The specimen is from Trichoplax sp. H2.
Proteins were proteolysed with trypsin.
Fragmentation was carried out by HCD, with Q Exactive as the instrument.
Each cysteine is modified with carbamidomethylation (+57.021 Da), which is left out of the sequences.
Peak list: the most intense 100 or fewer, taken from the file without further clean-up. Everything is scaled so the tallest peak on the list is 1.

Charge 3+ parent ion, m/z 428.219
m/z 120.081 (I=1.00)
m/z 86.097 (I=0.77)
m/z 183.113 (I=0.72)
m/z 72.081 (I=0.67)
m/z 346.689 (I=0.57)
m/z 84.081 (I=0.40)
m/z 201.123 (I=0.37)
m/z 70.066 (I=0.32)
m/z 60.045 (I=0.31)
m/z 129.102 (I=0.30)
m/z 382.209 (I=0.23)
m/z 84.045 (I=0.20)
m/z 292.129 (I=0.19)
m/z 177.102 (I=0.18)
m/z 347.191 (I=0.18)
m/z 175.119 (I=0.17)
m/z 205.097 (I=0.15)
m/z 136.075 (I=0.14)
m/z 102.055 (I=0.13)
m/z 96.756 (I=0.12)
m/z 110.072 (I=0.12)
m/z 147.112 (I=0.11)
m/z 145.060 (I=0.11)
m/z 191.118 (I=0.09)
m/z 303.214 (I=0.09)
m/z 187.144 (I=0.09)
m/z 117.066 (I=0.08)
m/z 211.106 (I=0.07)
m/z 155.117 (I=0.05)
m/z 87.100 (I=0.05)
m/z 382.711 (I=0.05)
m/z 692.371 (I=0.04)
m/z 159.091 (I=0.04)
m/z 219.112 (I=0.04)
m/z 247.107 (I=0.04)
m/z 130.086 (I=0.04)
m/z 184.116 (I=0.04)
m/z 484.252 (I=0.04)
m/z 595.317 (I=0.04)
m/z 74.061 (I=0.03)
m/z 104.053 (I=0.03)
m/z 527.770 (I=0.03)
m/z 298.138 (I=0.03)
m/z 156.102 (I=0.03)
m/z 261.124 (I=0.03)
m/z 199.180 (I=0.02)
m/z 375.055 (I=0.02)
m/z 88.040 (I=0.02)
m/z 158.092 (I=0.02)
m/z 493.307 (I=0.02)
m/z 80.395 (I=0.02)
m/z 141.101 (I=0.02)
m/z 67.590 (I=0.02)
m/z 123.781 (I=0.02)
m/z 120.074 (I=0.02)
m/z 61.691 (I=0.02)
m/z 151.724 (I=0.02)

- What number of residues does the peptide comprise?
  11 residues long.

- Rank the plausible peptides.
  EVSGFAPYEKR
Probability: 0.99

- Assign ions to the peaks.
  175.119: y1, 303.214: y2, 595.317: y4, 692.371: y5, 346.689: y5(2+), 382.209: y6(2+), 484.252: y8(2+), 527.770: y9(2+), 158.092: y1-NH3, 211.106: b2-H2O, 298.138: b3-H2O, 102.055: a1, 201.123: a2, 117.066: internal-SG-CO, 145.060: internal-SG, 177.102: internal-GF-CO, 191.118: internal-FA-CO, 205.097: internal-GF, 219.112: internal-FA, 261.124: internal-PY, 292.129: internal-SGF, 60.045: imm S, 70.066: imm P, 72.081: imm V, 84.045: imm E-H2O, 84.081: imm K-NH3, 120.081: imm F, 136.075: imm Y, 347.191: y5(2+) iso1, 382.711: y6(2+) iso1

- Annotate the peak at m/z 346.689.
  m/z 346.689 is identified as y5(2+), representing the last 5 residues (PYEKR), charge 2+.

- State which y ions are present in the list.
  y1, y2, y4, y5, y6, y8 and y9.

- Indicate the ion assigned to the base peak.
  You are looking at imm F at m/z 120.081, which corresponds to the immonium ion of phenylalanine.

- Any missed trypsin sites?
  Missed cleavage count: 1; located after K10.